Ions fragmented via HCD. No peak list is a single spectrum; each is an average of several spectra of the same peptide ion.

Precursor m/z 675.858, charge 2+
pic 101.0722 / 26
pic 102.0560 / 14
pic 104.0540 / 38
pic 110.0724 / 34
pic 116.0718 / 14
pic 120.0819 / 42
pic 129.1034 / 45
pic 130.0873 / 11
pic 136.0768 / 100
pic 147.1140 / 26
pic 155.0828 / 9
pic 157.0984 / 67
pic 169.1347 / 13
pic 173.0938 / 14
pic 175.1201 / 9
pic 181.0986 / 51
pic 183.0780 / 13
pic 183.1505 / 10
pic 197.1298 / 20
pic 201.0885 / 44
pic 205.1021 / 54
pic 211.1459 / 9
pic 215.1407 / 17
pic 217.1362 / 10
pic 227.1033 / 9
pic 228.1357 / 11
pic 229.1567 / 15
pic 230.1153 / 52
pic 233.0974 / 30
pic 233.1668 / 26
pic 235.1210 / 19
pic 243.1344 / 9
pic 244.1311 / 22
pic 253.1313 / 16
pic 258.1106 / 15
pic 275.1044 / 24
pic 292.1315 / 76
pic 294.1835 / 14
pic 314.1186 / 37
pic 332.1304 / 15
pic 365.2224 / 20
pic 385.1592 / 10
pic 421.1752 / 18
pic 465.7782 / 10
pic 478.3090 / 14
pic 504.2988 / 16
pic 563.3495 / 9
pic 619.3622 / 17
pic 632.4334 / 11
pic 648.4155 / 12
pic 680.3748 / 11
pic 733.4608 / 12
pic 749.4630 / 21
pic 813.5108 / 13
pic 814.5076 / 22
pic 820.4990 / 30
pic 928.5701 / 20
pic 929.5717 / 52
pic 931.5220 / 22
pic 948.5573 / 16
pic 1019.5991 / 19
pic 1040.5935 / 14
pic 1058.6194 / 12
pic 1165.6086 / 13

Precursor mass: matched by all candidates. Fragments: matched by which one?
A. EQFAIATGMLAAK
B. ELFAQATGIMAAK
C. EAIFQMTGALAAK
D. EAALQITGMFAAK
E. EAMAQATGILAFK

E, i.e. EAMAQATGILAFK. The b and y ion matches total 2 for A, 3 for B, 2 for C, 2 for D and 11 for E.

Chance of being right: 0.99
Matched peaks:
147.1140  y(1)
294.1835  y(2)
365.2224  y(3)
478.3090  y(4)
648.4155  y(6)
749.4630  y(7)
820.4990  y(8)
948.5573  y(9)
1019.5991  y(10)
201.0885  b(2)
332.1304  b(3)
129.1034  y(1)-18
130.0873  y(1)-17
465.7782  y(9)-18^2+
183.0780  b(2)-18
314.1186  b(3)-18
385.1592  b(4)-18
102.0560  a(1)
173.0938  a(2)
230.1153  ATG internal
101.0722  Q immonium
104.0540  M immonium
120.0819  F immonium